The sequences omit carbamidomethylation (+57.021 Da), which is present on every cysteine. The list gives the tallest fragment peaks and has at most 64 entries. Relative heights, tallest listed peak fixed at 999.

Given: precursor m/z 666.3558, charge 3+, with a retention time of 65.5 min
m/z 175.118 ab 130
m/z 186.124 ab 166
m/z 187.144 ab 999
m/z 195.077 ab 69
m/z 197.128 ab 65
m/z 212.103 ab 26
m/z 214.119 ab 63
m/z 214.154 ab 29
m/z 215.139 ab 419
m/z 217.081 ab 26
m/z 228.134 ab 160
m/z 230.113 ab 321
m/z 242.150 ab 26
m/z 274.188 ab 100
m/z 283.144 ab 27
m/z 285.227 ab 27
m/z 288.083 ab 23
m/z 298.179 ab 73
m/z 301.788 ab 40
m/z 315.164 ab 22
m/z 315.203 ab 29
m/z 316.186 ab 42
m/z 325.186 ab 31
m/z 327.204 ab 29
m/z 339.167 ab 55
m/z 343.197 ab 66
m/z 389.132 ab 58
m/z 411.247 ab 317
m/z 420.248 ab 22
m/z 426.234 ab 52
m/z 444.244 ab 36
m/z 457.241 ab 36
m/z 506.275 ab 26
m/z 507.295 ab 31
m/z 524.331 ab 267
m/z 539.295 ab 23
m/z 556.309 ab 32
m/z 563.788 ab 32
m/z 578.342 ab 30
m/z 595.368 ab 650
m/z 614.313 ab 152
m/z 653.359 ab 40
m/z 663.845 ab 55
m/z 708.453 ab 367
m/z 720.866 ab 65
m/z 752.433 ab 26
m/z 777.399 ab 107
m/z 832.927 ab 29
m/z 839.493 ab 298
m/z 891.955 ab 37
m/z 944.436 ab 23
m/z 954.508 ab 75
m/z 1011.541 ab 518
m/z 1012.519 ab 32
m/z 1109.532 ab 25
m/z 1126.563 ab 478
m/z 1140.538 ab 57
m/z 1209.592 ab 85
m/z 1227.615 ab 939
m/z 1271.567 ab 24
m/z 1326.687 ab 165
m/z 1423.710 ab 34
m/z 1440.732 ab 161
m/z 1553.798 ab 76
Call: TLTQLNVTDGDMLALHVR (confidence 99%)
Mods: none | Monoisotopic mass: 1996.0412 Da | Bond coverage: 16 of 17 | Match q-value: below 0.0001 | Source protein: DNA damage-inducible protein 1 (SMACR_01698, A0A8S8ZYK0) | Organism: Sordaria macrospora | Precursor neutral mass: 1996.046 Da | Order not fixed by the main ion series: T1-L2
Peak identities: 187.144 = a2, 1227.615 = y11, 595.368 = y5, 1011.541 = y9, 1126.563 = y10, 215.139 = b2, 708.453 = y6, 230.113 = int. TQ, 411.247 = y3, 839.493 = y7, 524.331 = y4, 186.124 = int. NV-CO, 1326.687 = y12, 1440.732 = y13, 228.134 = int. LN, 614.313 = y11(2+), 175.118 = y1, 777.399 = y14(2+), 274.188 = y2, 1209.592 = y11-H2O, 1553.798 = y14, 954.508 = y8, 298.179 = b3-H2O, 343.197 = int. LTQ, 197.128 = b2-H2O, 720.866 = y13(2+), 214.119 = int. NV, 389.132 = int. TDGD, 1140.538 = b11-H2O, 663.845 = y12(2+), 426.234 = b4-H2O, 316.186 = b3, 653.359 = b6-H2O, 891.955 = y16(2+), 444.244 = b4, 457.241 = int. TQLN, 1423.710 = y13-NH3, 563.788 = y10(2+), 507.295 = y4-NH3, 325.186 = int. LTQ-H2O, 578.342 = y5-NH3, 832.927 = y15-NH3(2+), 327.204 = int. LNV, 214.154 = int. QL-CO, 212.103 = int. TQ-H2O, 217.081 = int. TD, 242.150 = int. QL, 752.433 = b7-H2O, 506.275 = y9(2+), 1109.532 = y10-NH3, 288.083 = int. DGD, 315.164 = int. NVT, 420.248 = y7(2+)

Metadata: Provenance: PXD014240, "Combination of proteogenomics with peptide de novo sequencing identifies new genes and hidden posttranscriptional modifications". The analysed material came from Sordaria macrospora. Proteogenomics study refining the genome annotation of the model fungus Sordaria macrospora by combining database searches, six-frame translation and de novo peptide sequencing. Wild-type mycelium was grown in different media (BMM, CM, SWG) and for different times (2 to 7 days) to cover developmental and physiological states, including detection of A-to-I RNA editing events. Sample details: strain: R19027 (wild type); genotype: wild type; genome: PRJNA391581; material: mycelium; time: 7 days; medium: BMM liquid medium; method: trypsin digestion, pH 8. The digestion used trypsin.